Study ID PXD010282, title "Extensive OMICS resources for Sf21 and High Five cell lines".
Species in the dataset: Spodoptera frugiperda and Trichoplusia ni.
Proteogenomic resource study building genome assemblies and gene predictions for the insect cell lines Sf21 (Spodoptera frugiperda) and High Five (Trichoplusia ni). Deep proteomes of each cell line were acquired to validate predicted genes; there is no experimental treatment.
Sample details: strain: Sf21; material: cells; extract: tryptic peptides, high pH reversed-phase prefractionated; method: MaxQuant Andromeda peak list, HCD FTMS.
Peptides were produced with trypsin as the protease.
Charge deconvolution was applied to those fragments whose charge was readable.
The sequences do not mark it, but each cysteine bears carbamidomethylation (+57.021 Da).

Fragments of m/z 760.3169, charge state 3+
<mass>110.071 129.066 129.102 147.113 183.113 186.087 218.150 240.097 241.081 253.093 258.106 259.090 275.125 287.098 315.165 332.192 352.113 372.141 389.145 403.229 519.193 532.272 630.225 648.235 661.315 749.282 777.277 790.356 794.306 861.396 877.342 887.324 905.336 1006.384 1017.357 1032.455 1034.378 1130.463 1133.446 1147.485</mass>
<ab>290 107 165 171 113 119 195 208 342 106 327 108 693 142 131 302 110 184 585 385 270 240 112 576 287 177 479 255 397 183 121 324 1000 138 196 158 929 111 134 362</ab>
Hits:
1. HHDEEEQEVNGNAEEEANAK	99%
Theoretical neutral mass: 2277.9370 Da | Mass error: -3.6 ppm | Matched intensity: 88% | Cleavages seen: 16 of 19 | Precursor neutral mass: 2277.929 Da
Fragment annotation: y1 = 147.113; y2 = 218.150; y3 = 332.192; y4 = 403.229; y5 = 532.272; y6 = 661.315; y7 = 790.356; y8 = 861.396; y10 = 1032.455; b2 = 275.125; b4 = 519.193; b5 = 648.235; b6 = 777.277; b6(2+) = 389.145; b7 = 905.336; b8 = 1034.378; b9 = 1133.446; y1-H2O = 129.102; y3-NH3 = 315.165; b3-H2O = 372.141; b5-H2O = 630.225; b7-H2O = 887.324; b8-NH3 = 1017.357; a6 = 749.282; a7 = 877.342; a8 = 1006.384; NA internal = 186.087; EQ-H2O internal = 240.097; EE-H2O internal = 241.081; HD internal = 253.093; EQ internal = 258.106; EE internal = 259.090; H immonium = 110.071